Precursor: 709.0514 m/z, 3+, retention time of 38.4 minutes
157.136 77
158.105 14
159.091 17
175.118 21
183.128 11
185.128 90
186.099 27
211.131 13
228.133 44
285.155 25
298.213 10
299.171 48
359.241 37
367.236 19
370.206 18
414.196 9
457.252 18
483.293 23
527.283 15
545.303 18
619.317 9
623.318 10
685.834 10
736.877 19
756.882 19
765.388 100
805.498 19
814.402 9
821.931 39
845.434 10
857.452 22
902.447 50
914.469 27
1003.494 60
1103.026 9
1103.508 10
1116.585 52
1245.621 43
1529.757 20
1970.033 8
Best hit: ALLNAIGNLELTGHYADALR
ID confidence: almost certain
Monoisotopic mass: 2124.1328 Da
Precursor error: -0.2 ppm
Explained intensity: 79%
Bonds covered: 14 of 19
Precursor neutral mass: 2124.132 Da
Order taken from the database: A1-L2, N8-L9, H14-Y15, A16-D17, A18-L19
Fragment matches:
175.118  y_1 +R
359.241  y_3 +AL
545.303  y_5 +AD
845.434  y_7 +HY
902.447  y_8 +G
1003.494  y_9 +T
1116.585  y_10 +L
1245.621  y_11 +E
623.318  y_11(2+)
736.877  y_13(2+) +NL
1529.757  y_14 +G
765.388  y_14(2+)
821.931  y_15(2+) +I
857.452  y_16(2+) +A
914.469  y_17(2+) +N
185.128  b_2 +AL
298.213  b_3 +L
483.293  b_5 +NA
756.882  y_14-NH3(2+)
157.136  a_2
228.133  internal LN
285.155  internal IGN
299.171  internal LNA
414.196  internal GNLE

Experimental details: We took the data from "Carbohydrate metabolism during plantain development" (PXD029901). Material from Musa AAB Group was analysed. Fruit pulp proteomes of two plantain banana cultivars were followed from bunch emergence to maturity to study starch and sugar synthesis and breakdown. Five plants per cultivar were sampled repeatedly, one fruit per plant, at successive weeks after bunch emergence (6 to 12 weeks analysed by proteomics), combined with metabolite quantification and flux modelling. Sample conditions: material: fruit pulp; extract: phenol extraction, ammonium acetate precipitation, tryptic digest. Cleavage enzyme: trypsin. MS instrument: Q Exactive.